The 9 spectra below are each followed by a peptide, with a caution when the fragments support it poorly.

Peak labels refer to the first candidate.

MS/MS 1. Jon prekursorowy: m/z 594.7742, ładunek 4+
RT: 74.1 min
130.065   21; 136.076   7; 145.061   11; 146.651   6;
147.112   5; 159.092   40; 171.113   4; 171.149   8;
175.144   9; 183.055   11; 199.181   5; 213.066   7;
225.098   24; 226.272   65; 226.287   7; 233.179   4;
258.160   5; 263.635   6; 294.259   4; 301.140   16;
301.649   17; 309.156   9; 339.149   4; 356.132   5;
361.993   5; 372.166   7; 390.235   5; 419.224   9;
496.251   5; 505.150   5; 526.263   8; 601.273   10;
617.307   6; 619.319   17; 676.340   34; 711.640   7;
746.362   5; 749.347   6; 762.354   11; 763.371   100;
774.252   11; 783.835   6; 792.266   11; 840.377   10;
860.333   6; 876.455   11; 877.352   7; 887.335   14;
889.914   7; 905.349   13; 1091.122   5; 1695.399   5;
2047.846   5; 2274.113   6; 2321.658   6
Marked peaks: -
Rank 1: no peptide assigned

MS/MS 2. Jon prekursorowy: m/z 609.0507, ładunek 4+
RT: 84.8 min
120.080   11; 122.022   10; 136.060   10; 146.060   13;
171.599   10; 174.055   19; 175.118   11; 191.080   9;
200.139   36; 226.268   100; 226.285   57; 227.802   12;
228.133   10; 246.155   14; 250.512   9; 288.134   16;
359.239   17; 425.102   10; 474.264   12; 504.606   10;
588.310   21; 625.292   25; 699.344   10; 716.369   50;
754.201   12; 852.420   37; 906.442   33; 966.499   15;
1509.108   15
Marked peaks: -
Rank 1: no peptide assigned

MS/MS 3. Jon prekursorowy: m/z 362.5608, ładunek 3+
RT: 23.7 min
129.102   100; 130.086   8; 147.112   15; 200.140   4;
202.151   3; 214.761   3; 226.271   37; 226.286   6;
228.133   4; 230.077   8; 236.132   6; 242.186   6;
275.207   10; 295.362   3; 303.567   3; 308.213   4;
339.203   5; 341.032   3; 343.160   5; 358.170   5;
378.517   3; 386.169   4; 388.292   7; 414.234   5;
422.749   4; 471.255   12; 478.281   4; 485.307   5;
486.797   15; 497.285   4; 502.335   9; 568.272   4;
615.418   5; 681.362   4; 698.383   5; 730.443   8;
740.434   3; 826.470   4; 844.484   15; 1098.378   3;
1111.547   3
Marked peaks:
* 147.112 = y1 +K
* 615.418 = y5
* 308.213 = y5++
* 471.255 = b4
* 236.132 = b4++
* 826.470 = b7 +NKL
* 129.102 = y1-H2O
* 130.086 = y1-NH3
* 242.186 = y2-H2O
* 568.272 = b5-NH3
Rank 1: KVNENKLLK
Match confidence: 0.50
Other possibilities: LKELDRALK, 0.10; KVNENLKLK, 0.10

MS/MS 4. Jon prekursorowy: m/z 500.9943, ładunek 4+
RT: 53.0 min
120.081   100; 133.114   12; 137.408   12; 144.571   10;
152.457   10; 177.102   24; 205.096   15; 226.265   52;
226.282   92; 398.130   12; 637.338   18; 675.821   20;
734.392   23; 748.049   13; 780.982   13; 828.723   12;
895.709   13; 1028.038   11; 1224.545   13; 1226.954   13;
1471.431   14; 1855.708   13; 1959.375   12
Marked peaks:
* 637.338 = y5
* 734.392 = y6 +P
* 675.821 = y11++
* 205.096 = b2 +FG
* 177.102 = a2
* 120.081 = Imm-F
Rank 1: FGFVEAPKEDM(ox)PPEHVR
Match confidence: 0.90
Precursor mass error: +0.9 ppm; Share of listed intensity explained: 38%; Source protein: MPN domain-containing protein (CHLRE_01g016050v5, A0A2K3E5Q8); Residues: 110-126

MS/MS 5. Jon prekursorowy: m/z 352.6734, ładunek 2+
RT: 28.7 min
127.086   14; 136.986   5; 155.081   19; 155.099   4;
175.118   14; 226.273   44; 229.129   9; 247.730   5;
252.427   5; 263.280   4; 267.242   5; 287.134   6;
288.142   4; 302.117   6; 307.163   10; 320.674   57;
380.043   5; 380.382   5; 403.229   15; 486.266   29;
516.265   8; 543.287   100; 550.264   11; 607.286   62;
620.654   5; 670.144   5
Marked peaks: -
Rank 1: not identified

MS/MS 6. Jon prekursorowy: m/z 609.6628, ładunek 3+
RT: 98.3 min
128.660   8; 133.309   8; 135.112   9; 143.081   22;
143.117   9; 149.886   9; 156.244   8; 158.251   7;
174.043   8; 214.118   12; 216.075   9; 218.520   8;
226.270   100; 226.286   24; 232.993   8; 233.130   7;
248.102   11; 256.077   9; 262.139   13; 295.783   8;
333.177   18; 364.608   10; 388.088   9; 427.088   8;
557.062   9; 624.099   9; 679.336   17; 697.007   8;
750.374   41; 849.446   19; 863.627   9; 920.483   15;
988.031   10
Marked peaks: -
Rank 1: unidentified

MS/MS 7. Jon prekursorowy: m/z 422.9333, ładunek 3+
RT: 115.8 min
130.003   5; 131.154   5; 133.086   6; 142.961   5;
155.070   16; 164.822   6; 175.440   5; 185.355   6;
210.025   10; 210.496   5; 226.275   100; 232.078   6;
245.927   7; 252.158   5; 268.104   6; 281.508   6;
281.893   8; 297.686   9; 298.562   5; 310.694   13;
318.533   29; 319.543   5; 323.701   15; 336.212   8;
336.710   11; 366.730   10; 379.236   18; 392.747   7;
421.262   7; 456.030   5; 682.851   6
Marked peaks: -
Rank 1: unidentified

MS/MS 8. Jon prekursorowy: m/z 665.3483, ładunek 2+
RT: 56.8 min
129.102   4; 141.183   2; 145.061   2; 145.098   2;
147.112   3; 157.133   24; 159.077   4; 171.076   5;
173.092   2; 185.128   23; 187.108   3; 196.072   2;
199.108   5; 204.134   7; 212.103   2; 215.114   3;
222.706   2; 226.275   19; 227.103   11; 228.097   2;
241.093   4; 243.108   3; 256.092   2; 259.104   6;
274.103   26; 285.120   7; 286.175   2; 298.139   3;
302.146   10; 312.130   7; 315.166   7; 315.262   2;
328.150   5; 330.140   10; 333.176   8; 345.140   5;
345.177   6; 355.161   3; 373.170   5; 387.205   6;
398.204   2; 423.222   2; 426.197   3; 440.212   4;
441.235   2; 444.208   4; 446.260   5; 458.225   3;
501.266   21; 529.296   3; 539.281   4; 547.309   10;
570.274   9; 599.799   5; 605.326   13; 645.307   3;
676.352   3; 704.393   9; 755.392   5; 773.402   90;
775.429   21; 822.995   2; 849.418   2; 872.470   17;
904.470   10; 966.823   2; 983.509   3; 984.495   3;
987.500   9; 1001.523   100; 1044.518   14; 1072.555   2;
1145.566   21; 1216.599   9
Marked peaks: -
Rank 1: not identified

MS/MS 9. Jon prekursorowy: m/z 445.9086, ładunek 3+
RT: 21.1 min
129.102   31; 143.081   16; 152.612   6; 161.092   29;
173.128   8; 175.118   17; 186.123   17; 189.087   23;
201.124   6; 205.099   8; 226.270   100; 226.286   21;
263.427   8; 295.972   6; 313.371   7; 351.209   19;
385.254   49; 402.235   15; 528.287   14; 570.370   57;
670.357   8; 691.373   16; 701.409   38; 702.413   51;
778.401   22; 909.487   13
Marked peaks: -
Rank 1: no confident match

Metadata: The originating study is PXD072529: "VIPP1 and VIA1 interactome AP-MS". The study covers Synechocystis sp. PCC 6803 and Chlamydomonas reinhardtii. Experimental condition: extract: co-immunoprecipitation eluate, in-gel trypsin digest. The enzyme used for digestion was trypsin. Fragmentation was carried out by HCD.